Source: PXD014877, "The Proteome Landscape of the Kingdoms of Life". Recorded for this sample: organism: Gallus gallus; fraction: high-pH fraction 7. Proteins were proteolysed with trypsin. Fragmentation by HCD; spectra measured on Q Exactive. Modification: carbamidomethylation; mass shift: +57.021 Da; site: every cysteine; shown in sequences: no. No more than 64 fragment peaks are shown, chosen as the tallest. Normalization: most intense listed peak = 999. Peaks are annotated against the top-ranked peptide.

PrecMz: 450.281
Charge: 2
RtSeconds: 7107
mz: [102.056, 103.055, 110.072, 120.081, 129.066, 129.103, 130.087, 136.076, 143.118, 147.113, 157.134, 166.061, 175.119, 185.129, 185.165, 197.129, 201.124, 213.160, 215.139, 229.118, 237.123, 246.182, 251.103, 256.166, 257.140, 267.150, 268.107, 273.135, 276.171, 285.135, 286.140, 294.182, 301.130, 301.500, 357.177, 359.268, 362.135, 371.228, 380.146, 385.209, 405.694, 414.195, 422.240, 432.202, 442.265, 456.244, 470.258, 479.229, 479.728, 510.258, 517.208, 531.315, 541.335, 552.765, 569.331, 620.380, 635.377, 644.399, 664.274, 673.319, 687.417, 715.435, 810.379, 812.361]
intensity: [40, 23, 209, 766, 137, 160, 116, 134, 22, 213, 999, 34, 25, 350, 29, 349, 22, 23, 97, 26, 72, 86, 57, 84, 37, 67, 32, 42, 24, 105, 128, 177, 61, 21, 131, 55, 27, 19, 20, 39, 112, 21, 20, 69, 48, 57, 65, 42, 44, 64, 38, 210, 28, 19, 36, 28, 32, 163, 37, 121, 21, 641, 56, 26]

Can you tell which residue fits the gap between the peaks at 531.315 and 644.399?
The gap amounts to 113.084; the matching residue is leucine or isoleucine (L/I) at residue mass 113.084.

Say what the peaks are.
157.134 = a2+; 715.435 = y7+; 185.129 = b2+; 147.113 = y1+; 531.315 = y5+; 644.399 = y6+; 129.103 = y1-H2O+; 357.177 = internal AIGD; 286.140 = internal IGD; 130.087 = y1-NH3+; 246.182 = y2+; 256.166 = b3+; 359.268 = y3+; 385.209 = internal GDLV; 185.165 = internal LV-CO; 229.118 = internal DL; 213.160 = internal LV; 201.124 = internal DL-CO

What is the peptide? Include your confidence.
AIAIGDLVK [99%]

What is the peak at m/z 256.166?
The identity of the m/z 256.166 peak is b3+: the first 3 residues (AIA), charge 1+.

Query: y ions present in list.
y1, y2, y3, y5, y6 and y7.